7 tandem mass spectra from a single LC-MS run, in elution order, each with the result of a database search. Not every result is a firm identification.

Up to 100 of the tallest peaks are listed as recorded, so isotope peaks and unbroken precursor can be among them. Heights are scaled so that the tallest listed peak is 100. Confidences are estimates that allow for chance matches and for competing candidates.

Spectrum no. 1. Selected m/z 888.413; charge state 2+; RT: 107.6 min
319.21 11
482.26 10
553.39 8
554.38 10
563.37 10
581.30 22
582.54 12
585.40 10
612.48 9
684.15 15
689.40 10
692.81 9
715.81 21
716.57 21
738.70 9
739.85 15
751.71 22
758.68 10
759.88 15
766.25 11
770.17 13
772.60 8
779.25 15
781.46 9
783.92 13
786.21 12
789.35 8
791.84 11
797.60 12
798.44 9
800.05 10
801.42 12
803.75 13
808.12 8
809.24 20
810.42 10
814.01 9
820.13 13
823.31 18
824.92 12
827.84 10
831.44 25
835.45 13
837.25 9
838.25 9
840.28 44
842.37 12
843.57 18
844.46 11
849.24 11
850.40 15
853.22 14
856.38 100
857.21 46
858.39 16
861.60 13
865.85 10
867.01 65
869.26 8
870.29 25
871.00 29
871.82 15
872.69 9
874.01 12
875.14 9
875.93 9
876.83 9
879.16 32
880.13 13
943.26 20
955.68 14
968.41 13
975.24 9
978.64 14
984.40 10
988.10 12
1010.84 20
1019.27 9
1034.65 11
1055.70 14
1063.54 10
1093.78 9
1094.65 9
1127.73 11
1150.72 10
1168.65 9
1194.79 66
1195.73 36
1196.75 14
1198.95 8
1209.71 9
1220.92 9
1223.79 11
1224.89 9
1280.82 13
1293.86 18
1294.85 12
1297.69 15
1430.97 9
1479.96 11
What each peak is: 978.64 is y8; 1093.78 is y9 +D; 1194.79 is y10 +T; 1293.86 is y11 +V; 1430.97 is y12 +H; 809.24 is y14++ +GE; 482.26 is b5; 581.30 is b6 +V; 797.60 is b8 +TD; 1055.70 is b10 +EE; 1168.65 is b11 +I; 1297.69 is b12 +E; 563.37 is b6-H2O; 1150.72 is b11-H2O; 553.39 is a6; 879.16 is precursor-H2O++; 1195.73 is y10 isotope; 1294.85 is y11 isotope
Assignment: ASGEHVTDEEIESIMK selected as M+1 (0.50); else ASGEHVTDEELESLMK selected as M+1 (0.50)
These differ only by I and L, which have the same mass.

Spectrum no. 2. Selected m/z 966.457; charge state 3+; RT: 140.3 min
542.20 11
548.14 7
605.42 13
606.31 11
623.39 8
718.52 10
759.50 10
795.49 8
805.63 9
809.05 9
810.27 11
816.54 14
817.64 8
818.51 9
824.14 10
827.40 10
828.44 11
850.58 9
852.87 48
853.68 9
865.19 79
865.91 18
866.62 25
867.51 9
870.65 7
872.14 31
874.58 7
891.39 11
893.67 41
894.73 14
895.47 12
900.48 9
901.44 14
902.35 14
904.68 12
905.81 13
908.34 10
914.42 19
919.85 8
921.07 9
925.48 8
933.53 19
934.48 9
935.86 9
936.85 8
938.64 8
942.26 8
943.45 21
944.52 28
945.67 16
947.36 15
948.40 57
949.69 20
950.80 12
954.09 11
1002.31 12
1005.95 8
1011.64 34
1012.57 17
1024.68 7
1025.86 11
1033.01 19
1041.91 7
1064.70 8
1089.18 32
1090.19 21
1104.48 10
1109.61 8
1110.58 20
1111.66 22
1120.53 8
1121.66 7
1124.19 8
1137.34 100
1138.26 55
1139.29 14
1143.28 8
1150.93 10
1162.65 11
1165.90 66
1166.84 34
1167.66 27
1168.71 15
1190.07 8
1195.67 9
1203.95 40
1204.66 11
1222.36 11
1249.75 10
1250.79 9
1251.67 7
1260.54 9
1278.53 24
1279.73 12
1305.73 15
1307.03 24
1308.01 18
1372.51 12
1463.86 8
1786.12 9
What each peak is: 605.42 is y5; 718.52 is y6 +L; 1120.53 is y9 +C(cam)EI; 1249.75 is y10 +E; 816.54 is y14++; 865.19 is y15++ +P; 1786.12 is y16 +G; 893.67 is y16++; 1137.34 is y21++; 1165.90 is y22++ +G; 1278.53 is y24++ +PQ; 852.87 is y24+++; 1307.03 is y25++ +G; 623.39 is b7; 874.58 is b10 +PPG; 1110.58 is b12 +HV; 824.14 is b18++; 1033.01 is b21++ +EC(cam)E; 1203.95 is b24++ +ILD; 1260.54 is b25++ +I; 943.45 is y17++ or y8-NH3; 1011.64 is b11 or y18++; 1121.66 is y9 isotope; 1250.79 is y10 isotope
Assignment: GPEGPQGPPGHVGPP(ox)GPDEC(cam)EILDIVMK selected as M+2 (0.90)
PTMs: oxidation on P15 and carbamidomethylation on C20

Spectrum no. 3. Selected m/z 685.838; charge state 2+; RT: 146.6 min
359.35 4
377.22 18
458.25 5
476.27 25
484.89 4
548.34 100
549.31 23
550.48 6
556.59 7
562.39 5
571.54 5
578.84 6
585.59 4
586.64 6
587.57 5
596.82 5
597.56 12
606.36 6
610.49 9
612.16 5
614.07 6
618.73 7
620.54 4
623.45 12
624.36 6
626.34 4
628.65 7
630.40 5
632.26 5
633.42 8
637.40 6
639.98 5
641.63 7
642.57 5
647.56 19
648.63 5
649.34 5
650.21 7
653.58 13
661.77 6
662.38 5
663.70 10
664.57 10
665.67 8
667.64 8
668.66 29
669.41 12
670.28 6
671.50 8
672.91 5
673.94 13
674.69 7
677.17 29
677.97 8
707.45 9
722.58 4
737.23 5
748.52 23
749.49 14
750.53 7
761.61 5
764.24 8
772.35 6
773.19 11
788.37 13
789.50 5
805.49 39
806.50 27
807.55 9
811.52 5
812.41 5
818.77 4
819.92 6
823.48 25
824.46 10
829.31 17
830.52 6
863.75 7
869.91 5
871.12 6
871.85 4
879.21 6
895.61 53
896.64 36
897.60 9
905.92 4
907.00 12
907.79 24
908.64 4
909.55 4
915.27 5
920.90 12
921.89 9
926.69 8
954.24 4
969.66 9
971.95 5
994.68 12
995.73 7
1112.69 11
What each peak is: 548.34 is y4; 647.56 is y5 +V; 748.52 is y6 +T; 895.61 is y7 +F; 994.68 is y8 +V; 377.22 is b3 +DNF; 476.27 is b4 +V; 623.45 is b5 +F; 823.48 is b7 +TV; 630.40 is y5-NH3; 359.35 is b3-H2O; 458.25 is b4-H2O; 606.36 is b5-NH3; 707.45 is b6-NH3; 805.49 is b7-H2O; 677.17 is precursor-H2O++; 549.31 is y4 isotope; 624.36 is b5 isotope; 648.63 is y5 isotope; 749.49 is y6 isotope; 824.46 is b7 isotope; 896.64 is y7 isotope; 995.73 is y8 isotope
Assignment: DNFVFTVPEFR (0.99)
PTMs: none

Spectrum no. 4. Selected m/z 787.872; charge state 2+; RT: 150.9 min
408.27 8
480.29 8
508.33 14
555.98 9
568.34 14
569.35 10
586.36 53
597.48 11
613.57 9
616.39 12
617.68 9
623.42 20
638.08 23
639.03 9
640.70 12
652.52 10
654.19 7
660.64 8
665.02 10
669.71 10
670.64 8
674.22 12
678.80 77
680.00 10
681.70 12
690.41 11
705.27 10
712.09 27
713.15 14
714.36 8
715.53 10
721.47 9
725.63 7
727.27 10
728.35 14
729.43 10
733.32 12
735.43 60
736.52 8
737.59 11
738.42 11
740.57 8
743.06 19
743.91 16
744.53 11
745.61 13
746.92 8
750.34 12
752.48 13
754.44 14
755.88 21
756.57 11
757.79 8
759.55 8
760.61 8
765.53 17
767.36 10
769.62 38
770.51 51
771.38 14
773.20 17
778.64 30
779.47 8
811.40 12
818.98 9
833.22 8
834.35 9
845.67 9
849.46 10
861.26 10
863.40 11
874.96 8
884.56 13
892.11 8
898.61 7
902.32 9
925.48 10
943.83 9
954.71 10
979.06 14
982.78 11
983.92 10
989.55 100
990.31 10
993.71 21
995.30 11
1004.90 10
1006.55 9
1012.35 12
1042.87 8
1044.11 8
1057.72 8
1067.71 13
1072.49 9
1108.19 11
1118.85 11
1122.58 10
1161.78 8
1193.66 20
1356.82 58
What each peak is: 729.43 is y6; 989.55 is y8 +PY; 586.36 is b5; 1122.58 is b9; 1193.66 is b10 +A; 1356.82 is b11 +Y; 568.34 is b5-H2O
Assignment: TQNLEPYFEAYIS (0.99)
PTMs: none

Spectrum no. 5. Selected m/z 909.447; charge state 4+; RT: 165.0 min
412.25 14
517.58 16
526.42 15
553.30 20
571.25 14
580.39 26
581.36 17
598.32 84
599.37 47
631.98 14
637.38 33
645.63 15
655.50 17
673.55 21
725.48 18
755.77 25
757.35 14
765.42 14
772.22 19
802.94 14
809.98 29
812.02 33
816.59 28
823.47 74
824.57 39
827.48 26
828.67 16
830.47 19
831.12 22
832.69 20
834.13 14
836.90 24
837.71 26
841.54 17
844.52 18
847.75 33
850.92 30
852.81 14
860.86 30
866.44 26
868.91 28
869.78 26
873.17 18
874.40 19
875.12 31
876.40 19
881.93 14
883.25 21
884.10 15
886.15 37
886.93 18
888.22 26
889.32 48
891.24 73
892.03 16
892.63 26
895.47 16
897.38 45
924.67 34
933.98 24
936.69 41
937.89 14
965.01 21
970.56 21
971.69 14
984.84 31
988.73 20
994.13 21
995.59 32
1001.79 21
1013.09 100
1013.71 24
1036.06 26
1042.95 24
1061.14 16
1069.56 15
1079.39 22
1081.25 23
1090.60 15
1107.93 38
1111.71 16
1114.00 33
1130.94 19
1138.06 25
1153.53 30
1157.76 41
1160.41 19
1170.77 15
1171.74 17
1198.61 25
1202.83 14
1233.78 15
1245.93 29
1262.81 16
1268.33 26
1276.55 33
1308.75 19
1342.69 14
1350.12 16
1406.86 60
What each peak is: 823.47 is y7; 936.69 is y8 +L; 1170.77 is y10 +SF; 891.24 is y16++; 1114.00 is y21++; 830.47 is b20++; 1276.55 is b29++; 598.32 is y5 or b7; 824.57 is y7 isotope; 937.89 is y8 isotope
Assignment: TGDAGPVGPPGPPGPPGPPGPPSGGFDFSFLPQPPQEK selected as M+1 (0.60)

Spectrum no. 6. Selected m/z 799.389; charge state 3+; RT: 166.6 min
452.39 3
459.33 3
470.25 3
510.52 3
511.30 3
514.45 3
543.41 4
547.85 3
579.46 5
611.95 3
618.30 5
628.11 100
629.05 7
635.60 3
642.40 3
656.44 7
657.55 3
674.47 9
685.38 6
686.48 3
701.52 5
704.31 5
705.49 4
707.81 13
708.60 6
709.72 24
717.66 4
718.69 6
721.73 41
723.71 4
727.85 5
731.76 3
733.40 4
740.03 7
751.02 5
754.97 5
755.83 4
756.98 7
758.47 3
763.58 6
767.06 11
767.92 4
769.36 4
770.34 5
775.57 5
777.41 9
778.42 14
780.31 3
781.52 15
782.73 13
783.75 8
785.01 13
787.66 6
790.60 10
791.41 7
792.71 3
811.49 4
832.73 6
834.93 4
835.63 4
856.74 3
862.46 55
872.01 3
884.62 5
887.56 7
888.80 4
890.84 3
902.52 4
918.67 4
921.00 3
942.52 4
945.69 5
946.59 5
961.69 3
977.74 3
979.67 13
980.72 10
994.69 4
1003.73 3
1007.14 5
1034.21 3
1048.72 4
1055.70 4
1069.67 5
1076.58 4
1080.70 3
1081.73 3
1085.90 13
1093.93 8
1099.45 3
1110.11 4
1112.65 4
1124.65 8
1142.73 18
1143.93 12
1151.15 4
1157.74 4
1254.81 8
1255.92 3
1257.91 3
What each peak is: 1157.74 is y9; 1254.81 is y10 +P; 628.11 is y10++; 709.72 is y11++ +Y; 674.47 is b6; 775.57 is b7 +T; 979.67 is b9 +GF; 1142.73 is b10 +Y; 1143.93 is b10 isotope; 1255.92 is y10 isotope
Assignment: SVTC(cam)LITGFYPPDIDVEWQR (0.99)
PTMs: carbamidomethylation on C4

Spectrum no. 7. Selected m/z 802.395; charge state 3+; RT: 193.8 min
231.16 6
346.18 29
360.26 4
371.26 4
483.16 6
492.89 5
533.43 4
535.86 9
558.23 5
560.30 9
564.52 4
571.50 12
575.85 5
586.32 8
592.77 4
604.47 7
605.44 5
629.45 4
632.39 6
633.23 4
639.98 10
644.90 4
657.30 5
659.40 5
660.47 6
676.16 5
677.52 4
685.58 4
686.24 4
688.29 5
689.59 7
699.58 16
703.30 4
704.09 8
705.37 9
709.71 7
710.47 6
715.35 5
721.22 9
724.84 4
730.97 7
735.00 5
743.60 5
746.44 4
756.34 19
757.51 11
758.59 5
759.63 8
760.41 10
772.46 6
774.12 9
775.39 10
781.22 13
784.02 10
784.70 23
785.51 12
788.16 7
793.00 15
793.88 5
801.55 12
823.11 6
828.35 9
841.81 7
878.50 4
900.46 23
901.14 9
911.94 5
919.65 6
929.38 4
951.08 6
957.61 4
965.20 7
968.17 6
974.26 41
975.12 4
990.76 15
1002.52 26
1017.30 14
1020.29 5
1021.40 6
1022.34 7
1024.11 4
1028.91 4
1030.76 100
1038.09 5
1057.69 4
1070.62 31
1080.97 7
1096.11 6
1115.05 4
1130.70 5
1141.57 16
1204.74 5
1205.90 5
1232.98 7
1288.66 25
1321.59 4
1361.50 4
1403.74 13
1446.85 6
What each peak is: 346.18 is y3 +PTE; 705.37 is y6 +VFI; 1002.52 is y9 +PSL; 586.32 is b6; 699.58 is b7 +L; 828.35 is b8 +E; 957.61 is b9 +E; 1070.62 is b10 +I; 535.86 is b10++; 1141.57 is b11 +A; 571.50 is b11++; 1288.66 is b12 +F; 1403.74 is b13 +D; 900.46 is b17++; 974.26 is b18++ +F; 1030.76 is b19++ +I; 231.16 is y2-H2O
Assignment: AADQAELEEIAFDPSLVFIPTE (0.90)
PTMs: none

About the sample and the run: The origin of the sample is Sus scrofa domesticus. Proteomic characterisation of the extracellular matrix extracted from decellularised porcine breast fatty tissue, used to make hydrogels and porous scaffolds for spatial culture of human breast cells. Decellularisation with detergents (conventional method versus a modified method) was followed by protein extraction with a urea/thiourea gradient and LC-MS/MS identification. For digestion, trypsin was used. The spectra were recorded on LTQ Orbitrap Elite. The fragment scans are low resolution (about ±0.5 m/z).